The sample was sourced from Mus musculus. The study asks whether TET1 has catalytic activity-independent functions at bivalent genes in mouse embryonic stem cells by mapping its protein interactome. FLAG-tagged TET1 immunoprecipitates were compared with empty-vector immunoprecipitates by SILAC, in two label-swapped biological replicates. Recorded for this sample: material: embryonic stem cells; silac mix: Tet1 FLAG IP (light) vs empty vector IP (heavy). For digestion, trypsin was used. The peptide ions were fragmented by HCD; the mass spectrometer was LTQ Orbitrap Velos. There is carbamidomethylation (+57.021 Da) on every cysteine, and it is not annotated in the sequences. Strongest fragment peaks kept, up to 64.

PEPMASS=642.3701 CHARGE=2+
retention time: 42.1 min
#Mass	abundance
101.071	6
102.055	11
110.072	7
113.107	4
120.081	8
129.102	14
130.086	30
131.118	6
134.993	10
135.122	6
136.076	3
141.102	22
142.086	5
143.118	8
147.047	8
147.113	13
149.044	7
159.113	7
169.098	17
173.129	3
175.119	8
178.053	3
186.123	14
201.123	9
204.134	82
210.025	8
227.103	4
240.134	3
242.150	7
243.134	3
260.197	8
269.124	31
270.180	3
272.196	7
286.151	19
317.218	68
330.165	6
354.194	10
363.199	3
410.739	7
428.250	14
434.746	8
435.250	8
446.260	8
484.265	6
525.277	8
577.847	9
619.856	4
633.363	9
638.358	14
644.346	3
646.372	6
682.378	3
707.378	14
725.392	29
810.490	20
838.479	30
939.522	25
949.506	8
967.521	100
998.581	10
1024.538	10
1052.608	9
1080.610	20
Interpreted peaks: none made
Assignment: unknown
Precursor neutral mass: 1282.726 Da